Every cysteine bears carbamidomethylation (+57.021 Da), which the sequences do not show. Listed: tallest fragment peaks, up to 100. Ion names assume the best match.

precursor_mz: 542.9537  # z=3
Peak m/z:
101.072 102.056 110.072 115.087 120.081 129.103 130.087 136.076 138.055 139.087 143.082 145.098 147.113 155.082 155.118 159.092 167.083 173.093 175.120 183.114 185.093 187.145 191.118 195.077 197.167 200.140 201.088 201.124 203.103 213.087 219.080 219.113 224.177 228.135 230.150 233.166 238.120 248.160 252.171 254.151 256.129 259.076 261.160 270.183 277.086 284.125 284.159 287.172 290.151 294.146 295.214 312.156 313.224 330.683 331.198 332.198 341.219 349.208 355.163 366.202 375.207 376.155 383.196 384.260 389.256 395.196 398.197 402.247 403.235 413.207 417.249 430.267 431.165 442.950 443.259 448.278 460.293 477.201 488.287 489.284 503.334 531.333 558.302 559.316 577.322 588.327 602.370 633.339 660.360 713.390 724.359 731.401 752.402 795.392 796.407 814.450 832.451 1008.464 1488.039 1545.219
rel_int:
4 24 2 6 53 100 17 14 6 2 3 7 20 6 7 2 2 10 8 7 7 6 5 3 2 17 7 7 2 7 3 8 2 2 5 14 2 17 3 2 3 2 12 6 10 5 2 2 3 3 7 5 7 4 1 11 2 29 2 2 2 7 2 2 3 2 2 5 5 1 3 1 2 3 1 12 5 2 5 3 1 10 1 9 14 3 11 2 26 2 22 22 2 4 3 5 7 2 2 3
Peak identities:
| m/z | ion |
|---|---|
| 147.113 | y1+ |
| 248.160 | y2+ |
| 349.208 | y3+ |
| 448.278 | y4+ |
| 577.322 | y5+ |
| 724.359 | y6+ |
| 795.392 | y7+ |
| 398.197 | y7++ |
| 200.140 | b2+ |
| 313.224 | b3+ |
| 460.293 | b4+ |
| 531.333 | b5+ |
| 602.370 | b6+ |
| 731.401 | b7+ |
| 366.202 | b7++ |
| 832.451 | b8+ |
| 129.103 | y1-H2O+ |
| 130.087 | y1-NH3+ |
| 230.150 | y2-H2O+ |
| 331.198 | y3-H2O+ |
| 430.267 | y4-H2O+ |
| 559.316 | y5-H2O+ |
| 660.360 | y6-CH4SO+ |
| 1008.464 | y9-NH3+ |
| 183.114 | b2-NH3+ |
| 295.214 | b3-H2O+ |
| 443.259 | b4-NH3+ |
| 713.390 | b7-H2O+ |
| 814.450 | b8-H2O+ |
| 503.334 | a5+ |
| 115.087 | int AA-CO |
| 143.082 | int AA |
| 145.098 | int TA-CO |
| 155.082 | int TA-H2O |
| 173.093 | int TA |
| 185.093 | int TT-H2O |
| 191.118 | int FA-CO |
| 201.088 | int AE |
| 201.124 | int VT |
| 203.103 | int TT |
| 219.080 | int AM[+15.9949] |
| 219.113 | int FA |
| 233.166 | int LF-CO |
| 259.076 | int M[+15.9949]E-H2O |
| 261.160 | int LF |
| 277.086 | int M[+15.9949]E |
| 290.151 | int FAA |
| 332.198 | int LFA |
| 376.155 | int M[+15.9949]EV |
| 389.256 | int KLF |
| 403.235 | int LFAA |
| 477.201 | int M[+15.9949]EVT |
| 102.056 | E immonium |
| 120.081 | F immonium |
What it could be: {"AKLFAAETAM[+15.9949]EVTTK": 0.99}
Formula: C71H119N17O24S
Calculated mass: 1625.8335 Da
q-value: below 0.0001
Precursor neutral mass: 1625.839 Da
Order taken from the database: A1-K2

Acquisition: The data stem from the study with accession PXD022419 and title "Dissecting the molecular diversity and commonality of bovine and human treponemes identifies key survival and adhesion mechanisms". Sample details: material: cell pellet. Protease: trypsin. For these measurements the instrument was Q Exactive.